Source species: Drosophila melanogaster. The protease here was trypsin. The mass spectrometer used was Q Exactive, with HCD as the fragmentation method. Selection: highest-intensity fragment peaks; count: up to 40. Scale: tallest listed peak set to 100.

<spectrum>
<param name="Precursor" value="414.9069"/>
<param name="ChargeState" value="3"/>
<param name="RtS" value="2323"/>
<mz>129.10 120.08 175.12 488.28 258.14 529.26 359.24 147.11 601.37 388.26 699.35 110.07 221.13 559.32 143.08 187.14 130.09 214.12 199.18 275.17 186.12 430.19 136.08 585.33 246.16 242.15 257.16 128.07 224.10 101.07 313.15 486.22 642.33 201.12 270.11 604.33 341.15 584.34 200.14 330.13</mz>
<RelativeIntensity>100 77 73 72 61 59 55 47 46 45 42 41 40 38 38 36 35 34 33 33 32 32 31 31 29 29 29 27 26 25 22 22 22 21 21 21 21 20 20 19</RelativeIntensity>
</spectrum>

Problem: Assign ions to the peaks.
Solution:
147.11 y1 +K
275.17 y2 +Q
388.26 y3 +I
601.37 y5 +NV
200.14 b2 +AK
430.19 b4 +DD
529.26 b5 +V
129.10 y1-18
130.09 y1-17
257.16 y2-18
258.14 y2-17
584.34 y5-17
330.13 int. DDV
101.07 immonium Q

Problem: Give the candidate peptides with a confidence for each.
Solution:
1) AKDDVINVIQK (99%)

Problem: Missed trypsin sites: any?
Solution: Count: 1. Location: after K2.

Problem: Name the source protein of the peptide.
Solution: DNA-directed RNA polymerase II subunit RPB1 (Polr2A, P04052), residues 701 to 711 (shared; other genes: 1).

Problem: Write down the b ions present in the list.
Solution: b2, b4 and b5.